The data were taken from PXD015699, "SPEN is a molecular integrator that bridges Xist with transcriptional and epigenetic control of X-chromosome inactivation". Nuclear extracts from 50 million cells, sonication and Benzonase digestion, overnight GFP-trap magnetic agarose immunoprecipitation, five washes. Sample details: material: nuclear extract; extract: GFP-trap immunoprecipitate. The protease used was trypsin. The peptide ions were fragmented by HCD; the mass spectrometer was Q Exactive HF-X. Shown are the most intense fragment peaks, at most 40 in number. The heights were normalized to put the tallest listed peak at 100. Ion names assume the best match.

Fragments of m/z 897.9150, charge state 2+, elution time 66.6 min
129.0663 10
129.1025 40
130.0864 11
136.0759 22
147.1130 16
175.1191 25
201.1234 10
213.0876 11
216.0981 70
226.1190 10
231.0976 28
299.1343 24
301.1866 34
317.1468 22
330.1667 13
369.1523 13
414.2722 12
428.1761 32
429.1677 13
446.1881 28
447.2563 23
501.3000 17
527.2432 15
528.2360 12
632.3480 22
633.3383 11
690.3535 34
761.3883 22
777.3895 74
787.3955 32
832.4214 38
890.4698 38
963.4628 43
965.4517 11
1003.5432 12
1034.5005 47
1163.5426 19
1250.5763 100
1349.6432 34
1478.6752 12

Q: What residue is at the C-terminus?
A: It is lysine (K).

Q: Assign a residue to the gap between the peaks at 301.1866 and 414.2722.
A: Observed difference: 113.0856. Matching residue: leucine or isoleucine (L/I). Residue mass: 113.0841.

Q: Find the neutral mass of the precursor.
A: 1793.815 Da; that is (m/z − 1.00728) times 2.

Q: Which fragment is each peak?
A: 147.1130 y1, 301.1866 y3, 414.2722 y4, 501.3000 y5, 632.3480 y6, 761.3883 y7, 832.4214 y8, 963.4628 y9, 1034.5005 y10, 1163.5426 y11, 1250.5763 y12, 1349.6432 y13, 1478.6752 y14, 216.0981 b2, 317.1468 b3, 446.1881 b4, 129.1025 y1-H2O, 130.0864 y1-NH3, 299.1343 b3-H2O, 428.1761 b4-H2O, 527.2432 b5-H2O, 528.2360 b5-NH3, 201.1234 int(SL), 213.0876 int(TE-H2O), 231.0976 int(TE), 330.1667 int(TEV)

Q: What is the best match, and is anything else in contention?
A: TNTEVSEAMAEMSLGPK
Match confidence: 0.99

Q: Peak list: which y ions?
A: y1, y3, y4, y5, y6, y7, y8, y9, y10, y11, y12, y13 and y14.

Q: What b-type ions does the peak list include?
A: b2, b3 and b4.

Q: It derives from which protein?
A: Ankyrin repeat and LEM domain-containing protein 2 (Ankle2, Q6P1H6), residues 803 to 819.

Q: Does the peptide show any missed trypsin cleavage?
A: None present.